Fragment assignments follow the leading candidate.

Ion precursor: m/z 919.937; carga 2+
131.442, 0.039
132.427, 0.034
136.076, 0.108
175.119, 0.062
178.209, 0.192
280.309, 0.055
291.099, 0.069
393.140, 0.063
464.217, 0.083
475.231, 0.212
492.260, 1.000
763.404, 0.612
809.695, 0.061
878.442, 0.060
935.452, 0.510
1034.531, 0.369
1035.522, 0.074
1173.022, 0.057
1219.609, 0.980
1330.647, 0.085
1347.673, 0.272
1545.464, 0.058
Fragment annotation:
- 136.076: imm. Y
- 175.119: y1
- 475.231: y4-NH3
- 492.260: y4
- 763.404: y7
- 878.442: y8
- 935.452: y9
- 1034.531: y10
- 1219.609: y12
- 1330.647: y13-NH3
- 1347.673: y13
Leading candidate: GDVGYQGQVGDTGIPGYR
Conf.: very likely
Not ruled out: none found
Intensity explained: 84%
Bonds covered: 8 of 17
Taxon: Trichoplusia ni
Precursor neutral mass: 1837.859 Da

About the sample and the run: The study covers Spodoptera frugiperda and Trichoplusia ni. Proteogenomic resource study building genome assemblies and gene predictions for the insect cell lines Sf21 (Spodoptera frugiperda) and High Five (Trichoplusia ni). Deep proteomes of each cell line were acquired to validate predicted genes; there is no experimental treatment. Sample conditions: strain: High Five; material: cells; extract: tryptic peptides, high pH reversed-phase prefractionated; method: MaxQuant Andromeda peak list, HCD FTMS. Digestion of the proteins employed trypsin. Fragment peaks have been charge-reduced to 1+ wherever their charge could be determined.